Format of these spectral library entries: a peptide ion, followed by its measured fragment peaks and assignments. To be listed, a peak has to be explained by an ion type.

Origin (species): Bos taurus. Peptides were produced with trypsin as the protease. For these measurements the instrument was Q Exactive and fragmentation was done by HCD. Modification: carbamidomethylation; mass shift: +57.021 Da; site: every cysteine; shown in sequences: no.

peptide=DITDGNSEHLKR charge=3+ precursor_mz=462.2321
```text
add_peak(175.119, 13.0) y1
add_peak(189.088, 3.5) internal-TD-CO
add_peak(201.123, 100.0) a2
add_peak(217.082, 7.3) internal-TD
add_peak(229.118, 12.4) b2
add_peak(303.213, 6.0) y2
add_peak(385.221, 4.3) y6²⁺
add_peak(416.299, 7.0) y3
add_peak(442.241, 3.9) y7²⁺
add_peak(456.229, 4.0) precursor-H2O³⁺
add_peak(470.752, 33.2) y8²⁺
add_peak(519.752, 4.7) y9-NH3²⁺
add_peak(528.265, 18.2) y9²⁺
add_peak(553.356, 9.8) y4
add_peak(569.786, 7.7) y10-H2O²⁺
add_peak(570.279, 9.2) y10-NH3²⁺
add_peak(578.789, 56.7) y10²⁺
add_peak(682.397, 5.4) y5
add_peak(769.432, 7.6) y6
add_peak(940.504, 7.0) y8
```
Estimated probability: 0.99